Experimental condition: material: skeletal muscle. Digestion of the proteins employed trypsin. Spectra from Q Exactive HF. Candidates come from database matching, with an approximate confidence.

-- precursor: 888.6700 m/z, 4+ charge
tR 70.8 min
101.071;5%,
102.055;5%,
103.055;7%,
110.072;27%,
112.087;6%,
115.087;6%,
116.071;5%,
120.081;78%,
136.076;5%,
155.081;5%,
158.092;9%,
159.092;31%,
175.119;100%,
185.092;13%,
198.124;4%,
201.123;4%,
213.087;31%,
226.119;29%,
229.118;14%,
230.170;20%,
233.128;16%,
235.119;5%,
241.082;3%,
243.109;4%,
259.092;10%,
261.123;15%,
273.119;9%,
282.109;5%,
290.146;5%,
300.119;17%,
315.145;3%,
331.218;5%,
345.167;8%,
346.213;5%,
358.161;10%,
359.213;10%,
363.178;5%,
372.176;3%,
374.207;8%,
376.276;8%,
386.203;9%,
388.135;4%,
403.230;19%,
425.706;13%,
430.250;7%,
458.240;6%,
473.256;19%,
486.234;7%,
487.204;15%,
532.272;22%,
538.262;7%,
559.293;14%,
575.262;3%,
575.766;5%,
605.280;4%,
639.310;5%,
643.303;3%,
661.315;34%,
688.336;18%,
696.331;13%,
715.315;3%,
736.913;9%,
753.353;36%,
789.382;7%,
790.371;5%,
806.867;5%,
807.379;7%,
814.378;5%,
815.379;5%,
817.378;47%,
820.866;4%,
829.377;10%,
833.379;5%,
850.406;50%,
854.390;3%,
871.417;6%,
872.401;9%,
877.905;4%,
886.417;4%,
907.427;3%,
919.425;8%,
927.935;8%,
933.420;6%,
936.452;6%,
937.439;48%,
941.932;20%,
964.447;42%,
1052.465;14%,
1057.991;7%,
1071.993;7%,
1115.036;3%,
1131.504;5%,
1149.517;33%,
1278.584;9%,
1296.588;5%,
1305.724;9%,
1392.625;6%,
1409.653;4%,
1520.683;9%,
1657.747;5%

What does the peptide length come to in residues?
It contains 28 residues.

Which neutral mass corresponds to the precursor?
3550.651 Da. Working: subtract the proton mass 1.00728 from the m/z, then multiply by 4.

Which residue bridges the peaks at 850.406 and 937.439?
Between the peaks lies a gap of 87.033, matching serine (S), for which the residue mass is 87.032.

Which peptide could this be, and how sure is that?
[TMT6plex]-EAEEEFWQNQHPQPYIFPDSPGGTSFER, confident

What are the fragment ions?
101.071	immonium Q
102.055	immonium E
110.072	immonium H
112.087	immonium R-NH3
120.081	immonium F
136.076	immonium Y
155.081	internal-PG
158.092	y1-NH3
159.092	immonium W
175.119	y1
185.092	internal-SP
213.087	internal-PD
226.119	y3++
230.170	intact tag
235.119	internal-HP
241.082	internal-EE-H2O
243.109	internal-QN
259.092	internal-EE
261.123	y4-NH3++
282.109	internal-PDS-H2O
300.119	internal-PDS
315.145	internal-WQ
331.218	a1
359.213	b1
363.178	internal-QHP
374.207	internal-PYI
388.135	internal-EEE
425.706	y8++
430.250	b2
486.234	internal-PQPY
538.262	y4
559.293	b3
575.262	y11++
575.766	y11++ M+1
639.310	y5
688.336	b4
696.331	y6
753.353	y7
789.382	a5
817.378	b5
820.866	b11-NH3++
829.377	b11++
833.379	y8-NH3
850.406	y8
877.905	b12++
919.425	y9-H2O
933.420	b13-NH3++
936.452	a6
937.439	y9
941.932	b13++
964.447	b6
1052.465	y10
1071.993	b15++
1131.504	y11-H2O
1149.517	y11
1278.584	b8
1296.588	y12
1392.625	b9
1520.683	b10
1657.747	b11

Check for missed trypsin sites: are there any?
None.

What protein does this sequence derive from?
NADH dehydrogenase [ubiquinone] 1 beta subcomplex subunit 9 (Ndufb9, Q9CQJ8), residues 66 to 93.

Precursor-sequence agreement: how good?
Calculated m/z: 888.6640; error: +6.8 ppm.

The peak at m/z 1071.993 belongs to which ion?
That's b15++ at m/z 1071.993, in other words the first 15 residues (EAEEEFWQNQHPQPY), charge 2+.